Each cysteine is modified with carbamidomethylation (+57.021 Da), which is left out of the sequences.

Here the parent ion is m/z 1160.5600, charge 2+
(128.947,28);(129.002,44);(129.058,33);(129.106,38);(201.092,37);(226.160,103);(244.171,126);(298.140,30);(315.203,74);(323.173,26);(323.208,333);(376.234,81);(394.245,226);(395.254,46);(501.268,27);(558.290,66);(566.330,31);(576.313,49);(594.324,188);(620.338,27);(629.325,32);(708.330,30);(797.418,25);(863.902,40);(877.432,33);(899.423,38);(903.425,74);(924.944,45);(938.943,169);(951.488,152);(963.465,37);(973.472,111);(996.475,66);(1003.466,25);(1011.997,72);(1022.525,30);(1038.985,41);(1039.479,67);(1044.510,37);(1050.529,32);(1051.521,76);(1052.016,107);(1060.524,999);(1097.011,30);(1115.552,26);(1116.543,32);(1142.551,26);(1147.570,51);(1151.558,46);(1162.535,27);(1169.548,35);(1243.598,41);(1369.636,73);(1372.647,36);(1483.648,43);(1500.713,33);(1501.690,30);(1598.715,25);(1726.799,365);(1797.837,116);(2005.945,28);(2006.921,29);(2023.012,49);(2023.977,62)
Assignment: none found
Precursor neutral mass: 2319.105 Da

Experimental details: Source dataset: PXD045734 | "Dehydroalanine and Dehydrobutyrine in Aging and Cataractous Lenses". The analysed material came from Homo sapiens. The peptides result from digestion with trypsin. Peptides were fragmented with HCD and the spectra were recorded on Q Exactive.